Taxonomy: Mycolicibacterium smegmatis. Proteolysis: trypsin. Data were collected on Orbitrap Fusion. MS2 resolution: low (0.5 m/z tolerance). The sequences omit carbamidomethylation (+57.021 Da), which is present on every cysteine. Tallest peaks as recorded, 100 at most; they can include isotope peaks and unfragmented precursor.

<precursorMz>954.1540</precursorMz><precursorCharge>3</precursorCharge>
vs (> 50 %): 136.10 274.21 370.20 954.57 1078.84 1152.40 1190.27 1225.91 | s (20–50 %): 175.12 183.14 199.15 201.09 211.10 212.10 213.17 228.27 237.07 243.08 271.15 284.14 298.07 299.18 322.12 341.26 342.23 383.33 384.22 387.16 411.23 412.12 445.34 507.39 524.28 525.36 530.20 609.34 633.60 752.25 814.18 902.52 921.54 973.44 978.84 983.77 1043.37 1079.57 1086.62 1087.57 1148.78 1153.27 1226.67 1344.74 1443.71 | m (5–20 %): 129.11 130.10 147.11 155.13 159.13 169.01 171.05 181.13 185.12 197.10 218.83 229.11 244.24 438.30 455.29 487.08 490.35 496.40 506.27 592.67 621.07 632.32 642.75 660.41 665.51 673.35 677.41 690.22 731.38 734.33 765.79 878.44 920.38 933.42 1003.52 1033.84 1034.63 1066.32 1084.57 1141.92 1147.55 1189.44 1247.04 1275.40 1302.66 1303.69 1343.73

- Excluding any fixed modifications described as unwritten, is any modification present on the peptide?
  No modification to report.

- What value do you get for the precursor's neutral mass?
  That works out to 2859.440 Da: (m/z − 1.00728) × 3.

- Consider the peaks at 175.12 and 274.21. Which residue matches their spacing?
  With a residue mass of 99.07, valine (V) matches the gap of 99.09.

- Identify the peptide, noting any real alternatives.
  LPTVFFAEGGGGRPGDTDIPTVSSLDVR - 99%

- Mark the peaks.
    175.12 y1
  183.14 a2
  211.10 b2
  274.21 y2
  284.14 a3
  411.23 b4
  921.54 y18++
  973.44 y9
  978.84 y20++
  1043.37 y21++ or b21++
  1078.84 y22++
  1086.62 y10
  1152.40 y23++
  1225.91 y24++
  1275.40 y25++
  1302.66 y12
  1343.73 b27++
  1443.71 b15

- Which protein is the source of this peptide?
  Propionyl-CoA carboxylase (MSMEI_6399, I7FNF9), residues 131 to 158 (not unique: other genes encoding it, 1).

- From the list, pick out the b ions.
  b2, b4, b15 and b27.

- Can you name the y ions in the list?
  y1, y2, y9, y10, y12, y18, y20, y22, y23, y24 and y25.

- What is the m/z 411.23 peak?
  mz=411.23; ion=b4; description=the first 4 residues (LPTV), charge 1+